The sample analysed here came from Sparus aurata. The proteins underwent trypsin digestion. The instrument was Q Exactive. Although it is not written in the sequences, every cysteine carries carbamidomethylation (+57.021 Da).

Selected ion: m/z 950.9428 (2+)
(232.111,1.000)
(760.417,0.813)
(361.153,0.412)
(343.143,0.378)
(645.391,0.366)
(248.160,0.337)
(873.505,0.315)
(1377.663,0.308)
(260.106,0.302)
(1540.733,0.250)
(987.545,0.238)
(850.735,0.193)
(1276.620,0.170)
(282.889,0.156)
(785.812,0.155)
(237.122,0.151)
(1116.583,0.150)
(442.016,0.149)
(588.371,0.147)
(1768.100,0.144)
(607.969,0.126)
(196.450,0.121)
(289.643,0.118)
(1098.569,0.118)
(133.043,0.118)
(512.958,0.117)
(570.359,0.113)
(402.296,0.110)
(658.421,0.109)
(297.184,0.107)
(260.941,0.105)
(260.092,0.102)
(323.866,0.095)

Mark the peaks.
a1+ 133.043
a2+ 232.111
y2+ 248.160
b2+ 260.106
b3-H2O+ 343.143
b3+ 361.153
y5-H2O+ 570.359
y5+ 588.371
y6+ 645.391
y7+ 760.417
y8+ 873.505
y9+ 987.545
y10-H2O+ 1098.569
y10+ 1116.583
y11+ 1276.620
y12+ 1377.663
y13+ 1540.733

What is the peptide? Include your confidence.
CVTYTCENIN(+0.98)GQLVTK
Certainty: almost certain
Could also be: n/a